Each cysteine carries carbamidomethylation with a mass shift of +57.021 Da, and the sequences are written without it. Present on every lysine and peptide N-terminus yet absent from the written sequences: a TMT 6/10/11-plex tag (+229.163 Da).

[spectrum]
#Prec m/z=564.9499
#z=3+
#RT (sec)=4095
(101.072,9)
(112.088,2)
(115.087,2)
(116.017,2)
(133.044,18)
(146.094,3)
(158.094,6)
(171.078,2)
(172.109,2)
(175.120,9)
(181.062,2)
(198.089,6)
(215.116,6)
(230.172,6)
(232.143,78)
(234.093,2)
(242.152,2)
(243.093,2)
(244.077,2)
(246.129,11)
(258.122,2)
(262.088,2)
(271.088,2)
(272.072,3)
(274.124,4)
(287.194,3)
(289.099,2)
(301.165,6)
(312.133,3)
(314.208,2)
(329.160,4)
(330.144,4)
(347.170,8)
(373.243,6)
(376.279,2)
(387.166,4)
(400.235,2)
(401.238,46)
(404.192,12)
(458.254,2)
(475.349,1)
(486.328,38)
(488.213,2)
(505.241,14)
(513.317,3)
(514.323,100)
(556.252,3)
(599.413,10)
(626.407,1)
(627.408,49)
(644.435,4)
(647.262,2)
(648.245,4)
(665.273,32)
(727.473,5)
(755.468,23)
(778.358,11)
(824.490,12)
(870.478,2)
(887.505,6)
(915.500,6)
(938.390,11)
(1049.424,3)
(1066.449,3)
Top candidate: GNLLQCICTGN(+0.98)GR
ID confidence: 99%
Other candidates: none close
Modifications: deamidation on N11; Elemental formula: C65[13C]4H118N21[15N]O23S2; Theoretical neutral mass: 1691.8286 Da; Precursor error: -0.4 ppm; Intensity explained: 89%; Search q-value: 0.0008; Taxon: Homo sapiens; Neutral mass: 1691.828 Da; Residues the ladder does not order: none
Annotation:
y1 175.12
y2 232.14
y3 347.17
y4 404.19
y5 505.24
y6 665.27
y7 778.36
y8 938.39
y9 1066.45
b1 287.19
b2 401.24
b3 514.32
b4 627.41
b5 755.47
b6 915.50
y1-NH3 158.09
y2-NH3 215.12
y3-H2O 329.16
y3-NH3 330.14
y4-NH3 387.17
y5-NH3 488.21
y6-H2O 647.26
y6-NH3 648.25
y9-NH3 1049.42
a2 373.24
a3 486.33
a4 599.41
a5 727.47
a6 887.51
internal CT-CO 234.09
internal LQ 242.15
internal CT-H2O 244.08
internal CI-CO 246.13
internal CT 262.09
internal CI 274.12
internal QC 289.10
Imm-Q 101.07
Imm-R-NH3 112.09
Imm-C(cam) 133.04
intact tag 230.17

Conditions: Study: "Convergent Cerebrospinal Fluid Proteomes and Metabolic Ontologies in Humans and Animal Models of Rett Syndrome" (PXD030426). Species in the dataset: Homo sapiens and Rattus norvegicus. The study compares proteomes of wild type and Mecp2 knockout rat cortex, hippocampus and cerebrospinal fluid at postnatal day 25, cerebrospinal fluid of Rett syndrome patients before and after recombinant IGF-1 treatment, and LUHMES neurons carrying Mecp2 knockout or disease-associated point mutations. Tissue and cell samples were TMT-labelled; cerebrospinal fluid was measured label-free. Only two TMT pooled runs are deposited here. The peptides result from digestion with trypsin. For these measurements the instrument was Orbitrap Fusion Lumos and fragmentation was done by HCD.